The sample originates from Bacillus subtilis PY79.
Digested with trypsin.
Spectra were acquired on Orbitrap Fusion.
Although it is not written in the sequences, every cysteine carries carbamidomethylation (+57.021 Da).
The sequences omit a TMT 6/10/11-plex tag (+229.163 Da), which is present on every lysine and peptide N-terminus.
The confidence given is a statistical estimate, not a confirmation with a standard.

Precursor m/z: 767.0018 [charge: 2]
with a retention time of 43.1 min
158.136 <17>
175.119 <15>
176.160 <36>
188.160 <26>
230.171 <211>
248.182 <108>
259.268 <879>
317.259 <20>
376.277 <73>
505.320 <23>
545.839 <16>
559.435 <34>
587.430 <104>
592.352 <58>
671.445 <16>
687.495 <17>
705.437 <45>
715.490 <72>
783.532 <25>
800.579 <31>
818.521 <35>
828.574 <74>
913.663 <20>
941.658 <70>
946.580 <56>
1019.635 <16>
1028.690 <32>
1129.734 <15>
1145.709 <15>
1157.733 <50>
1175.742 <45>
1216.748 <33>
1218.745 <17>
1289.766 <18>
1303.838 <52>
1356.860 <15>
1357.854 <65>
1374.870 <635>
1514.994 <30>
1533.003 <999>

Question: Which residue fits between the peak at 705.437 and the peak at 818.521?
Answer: Gap: 113.084 | Match: leucine or isoleucine (L/I) | Residue mass: 113.084

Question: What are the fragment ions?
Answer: y1 (376.277), y2 (505.320), y3 (592.352), y4 (705.437), y5 (818.521), y6 (946.580), b1 (587.430), b2 (715.490), b3 (828.574), b4 (941.658), b5 (1028.690), b6 (1157.733), a1 (559.435), a2 (687.495), a3 (800.579), a4 (913.663), a6 (1129.734), precursor (1533.003), intact tag (230.171)

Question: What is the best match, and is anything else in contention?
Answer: KQLLSEK - 99%

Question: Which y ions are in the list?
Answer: y1, y2, y3, y4, y5 and y6.

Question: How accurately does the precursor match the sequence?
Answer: Calculated m/z: 767.0026; error: -1.0 ppm.